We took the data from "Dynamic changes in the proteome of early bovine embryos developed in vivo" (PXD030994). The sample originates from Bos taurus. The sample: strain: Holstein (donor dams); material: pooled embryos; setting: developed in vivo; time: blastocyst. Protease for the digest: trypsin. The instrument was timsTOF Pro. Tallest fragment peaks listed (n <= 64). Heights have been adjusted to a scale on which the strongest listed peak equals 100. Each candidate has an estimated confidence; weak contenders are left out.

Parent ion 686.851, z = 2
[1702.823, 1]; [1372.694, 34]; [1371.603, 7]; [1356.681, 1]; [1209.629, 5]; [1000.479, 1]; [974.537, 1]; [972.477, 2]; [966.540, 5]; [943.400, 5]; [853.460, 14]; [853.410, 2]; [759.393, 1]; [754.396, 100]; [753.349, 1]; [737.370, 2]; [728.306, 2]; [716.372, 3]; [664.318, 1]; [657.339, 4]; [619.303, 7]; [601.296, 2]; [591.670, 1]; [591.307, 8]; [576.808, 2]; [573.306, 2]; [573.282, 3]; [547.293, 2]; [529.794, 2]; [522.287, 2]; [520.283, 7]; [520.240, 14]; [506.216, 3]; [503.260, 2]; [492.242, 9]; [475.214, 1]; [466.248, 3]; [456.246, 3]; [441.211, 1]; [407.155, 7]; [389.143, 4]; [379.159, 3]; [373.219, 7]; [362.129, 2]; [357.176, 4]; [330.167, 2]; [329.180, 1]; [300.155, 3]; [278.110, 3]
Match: YGGELVPHFPTR
Posterior probability: 99%
Elemental formula: C64H93N17O17
Calculated mass: 1371.6935 Da
Share of listed intensity explained: 83%
Bonds covered: 9 of 11
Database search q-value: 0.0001
Source protein: Filamin B (FLNB, E1BKX7)
Taxon: Bos taurus
Measured neutral mass: 1371.687 Da
Annotated peaks: y(3) (373.219); y(4) (520.283); y(5) (657.339); y(6) (754.396); y(7) (853.460); y(8) (966.540); y(10)++ (576.808); y(11) (1209.629); b(3) (278.110); b(4) (407.155); b(5) (520.240); b(6) (619.303); b(7) (716.372); b(8) (853.410); b(9) (1000.479); y(4)-NH3 (503.260); y(6)-NH3 (737.370); b(4)-H2O (389.143); b(6)-H2O (601.296); a(4) (379.159); a(5) (492.242); a(6) (591.307); prec (1372.694); internal GEL (300.155); internal GGEL (357.176)